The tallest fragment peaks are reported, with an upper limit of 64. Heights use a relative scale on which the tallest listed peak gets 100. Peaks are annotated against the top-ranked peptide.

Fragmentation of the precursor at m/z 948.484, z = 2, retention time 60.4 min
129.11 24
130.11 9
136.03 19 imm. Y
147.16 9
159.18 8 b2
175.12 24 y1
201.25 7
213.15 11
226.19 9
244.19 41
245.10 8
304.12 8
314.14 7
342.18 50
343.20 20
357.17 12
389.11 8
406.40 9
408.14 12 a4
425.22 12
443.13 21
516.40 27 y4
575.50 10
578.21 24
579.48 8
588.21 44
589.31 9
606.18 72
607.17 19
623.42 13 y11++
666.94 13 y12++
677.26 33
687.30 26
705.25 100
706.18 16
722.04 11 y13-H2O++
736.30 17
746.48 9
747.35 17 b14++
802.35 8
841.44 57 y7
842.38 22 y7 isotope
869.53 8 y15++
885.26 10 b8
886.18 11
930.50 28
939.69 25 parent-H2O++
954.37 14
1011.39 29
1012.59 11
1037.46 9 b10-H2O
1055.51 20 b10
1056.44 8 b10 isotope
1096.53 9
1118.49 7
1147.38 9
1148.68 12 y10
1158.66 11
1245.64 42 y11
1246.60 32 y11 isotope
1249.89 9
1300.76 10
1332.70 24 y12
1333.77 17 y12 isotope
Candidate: GTNYQSPHGIPIDLLDR (near certain)
Molecular formula: C83H130N24O27; Theoretical neutral mass: 1894.9537 Da; Backbone bonds with an ion: 9 of 16; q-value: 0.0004; Measured neutral mass: 1894.953 Da; Residues whose order the peaks leave open: G1-T2, N3-Q5, G9-I10, P11-D13, L15-D16

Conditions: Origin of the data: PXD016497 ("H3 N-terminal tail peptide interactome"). Organism: Xenopus laevis. Experimental condition: material: egg extract; extract: biotinylated H3.3 N-terminal tail peptide pull-down, streptavidin beads. Digestion of the proteins employed trypsin. Fragmentation: HCD; instrument: Orbitrap Fusion. Fragment m/z values are accurate only to about 0.5.